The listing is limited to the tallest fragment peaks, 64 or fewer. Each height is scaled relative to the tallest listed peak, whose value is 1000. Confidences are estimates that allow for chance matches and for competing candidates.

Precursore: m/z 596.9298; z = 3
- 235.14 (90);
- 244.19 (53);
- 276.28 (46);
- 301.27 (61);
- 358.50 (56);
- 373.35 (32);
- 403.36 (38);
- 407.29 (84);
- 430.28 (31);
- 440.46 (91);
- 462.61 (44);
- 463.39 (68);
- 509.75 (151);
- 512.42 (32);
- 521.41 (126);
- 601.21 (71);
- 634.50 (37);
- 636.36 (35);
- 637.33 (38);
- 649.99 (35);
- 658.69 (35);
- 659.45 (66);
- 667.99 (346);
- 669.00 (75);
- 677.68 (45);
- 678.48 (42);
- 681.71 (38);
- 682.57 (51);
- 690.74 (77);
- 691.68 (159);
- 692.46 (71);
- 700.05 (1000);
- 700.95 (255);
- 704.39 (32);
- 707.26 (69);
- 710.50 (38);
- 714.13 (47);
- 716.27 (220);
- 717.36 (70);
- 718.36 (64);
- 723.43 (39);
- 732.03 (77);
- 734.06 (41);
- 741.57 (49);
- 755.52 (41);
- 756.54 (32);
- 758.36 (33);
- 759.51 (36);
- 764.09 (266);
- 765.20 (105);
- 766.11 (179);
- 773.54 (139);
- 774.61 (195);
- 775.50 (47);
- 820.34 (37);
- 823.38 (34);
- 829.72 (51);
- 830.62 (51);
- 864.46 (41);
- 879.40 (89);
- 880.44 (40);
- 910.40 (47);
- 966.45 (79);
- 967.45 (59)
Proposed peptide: DFKPM[Oxidation]TSSYDGHYPK (90%)
PTMs: oxidation on M5; Monoisotopic mass: 1787.7825 Da; Explained intensity: 47%; Cleavages seen: 8 of 14; Source protein: ATP-dependent RNA helicase (rhlB, Q6MHS8); Protein's organism: Bdellovibrio bacteriovorus; Order not shown by the fragments: D1-F2, P4-S7, G11-H12, P14-K15
Fragment matches: 700.05 [y12++]; 764.09 [y13++]; 716.27 [y6]; 691.68 [b12++]; 509.75 [y13+++]; 773.54 [b13++]; 440.46 [y7++]; 235.14 [a2]; 879.40 [y7]; 407.29 [y3]; 966.45 [y8]; 601.21 [y5]; 717.36 [y6 iso1]; 967.45 [y8 iso1]; 244.19 [y2]; 910.40 [b8]; 880.44 [y7 iso1]; 823.38 [b7]

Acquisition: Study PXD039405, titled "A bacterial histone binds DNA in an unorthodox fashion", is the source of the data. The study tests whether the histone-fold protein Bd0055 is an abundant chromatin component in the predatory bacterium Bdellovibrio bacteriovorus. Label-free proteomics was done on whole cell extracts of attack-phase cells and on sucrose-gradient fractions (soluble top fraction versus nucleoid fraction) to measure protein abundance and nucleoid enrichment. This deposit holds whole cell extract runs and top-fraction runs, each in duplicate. Experimental condition: organism: Bdellovibrio bacteriovorus; material: cells; extract: sucrose gradient top fraction (soluble cytosolic proteins); method: LTQ Orbitrap Velos, CID, 120 min stepped gradient. The protein sample was treated with trypsin for digestion. The peptide ions were fragmented by CID. MS2 resolution: low (0.5 m/z tolerance).